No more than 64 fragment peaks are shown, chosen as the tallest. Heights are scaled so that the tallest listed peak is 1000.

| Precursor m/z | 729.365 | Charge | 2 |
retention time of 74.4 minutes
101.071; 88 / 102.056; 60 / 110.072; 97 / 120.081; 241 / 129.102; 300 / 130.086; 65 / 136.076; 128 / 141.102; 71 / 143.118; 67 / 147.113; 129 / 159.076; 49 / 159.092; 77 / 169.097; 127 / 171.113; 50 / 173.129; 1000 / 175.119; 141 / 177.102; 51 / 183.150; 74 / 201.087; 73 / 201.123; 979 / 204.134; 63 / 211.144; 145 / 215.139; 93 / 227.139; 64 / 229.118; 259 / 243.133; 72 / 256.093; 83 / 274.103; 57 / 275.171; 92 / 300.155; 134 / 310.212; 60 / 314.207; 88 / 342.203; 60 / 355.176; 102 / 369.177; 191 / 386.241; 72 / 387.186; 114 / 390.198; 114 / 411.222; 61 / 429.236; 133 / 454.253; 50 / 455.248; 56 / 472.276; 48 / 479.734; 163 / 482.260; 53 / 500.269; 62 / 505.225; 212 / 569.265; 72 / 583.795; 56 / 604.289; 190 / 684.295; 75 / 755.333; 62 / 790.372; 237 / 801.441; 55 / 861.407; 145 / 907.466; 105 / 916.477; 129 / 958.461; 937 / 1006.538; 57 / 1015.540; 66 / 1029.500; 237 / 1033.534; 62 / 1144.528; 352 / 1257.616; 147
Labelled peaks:
| m/z | ion |
|---|---|
| 147.113 | y(1) |
| 204.134 | y(2) |
| 275.171 | y(3) |
| 390.198 | y(4) |
| 505.225 | y(5) |
| 604.289 | y(6) |
| 790.372 | y(7) |
| 861.407 | y(8) |
| 958.461 | y(9) |
| 479.734 | y(9)²⁺ |
| 1029.500 | y(10) |
| 1144.528 | y(11) |
| 1257.616 | y(12) |
| 201.123 | b(2) |
| 314.207 | b(3) |
| 429.236 | b(4) |
| 500.269 | b(5) |
| 129.102 | y(1)-H2O |
| 130.086 | y(1)-NH3 |
| 411.222 | b(4)-H2O |
| 482.260 | b(5)-H2O |
| 173.129 | a(2) |
| 472.276 | a(5) |
| 141.102 | int. AP-CO |
| 169.097 | int. AP |
| 229.118 | int. LD |
| 300.155 | int. LDA |
| 342.203 | int. LLD |
| 355.176 | int. PAW |
| 684.295 | int. PAWVDD |
| 159.092 | W immonium |
Peptide: SLLDAPAWVDDAGK (confident, 99%)
Molecular formula: C65H100N16O22 | Bond coverage: 12 of 13 | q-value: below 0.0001 | From protein: Alpha-2-macroglobulin (MXAN_0585, Q1DES0) | Neutral mass: 1456.715 Da | Order not fixed by the main ion series: S1-L2

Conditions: The sample analysed here came from Myxococcus xanthus DK 1622. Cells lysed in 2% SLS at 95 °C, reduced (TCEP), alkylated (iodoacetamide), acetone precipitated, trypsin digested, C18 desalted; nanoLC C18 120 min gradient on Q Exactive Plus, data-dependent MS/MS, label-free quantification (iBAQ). Sample conditions: strain: DK1622 derivative. The proteins had been digested by trypsin.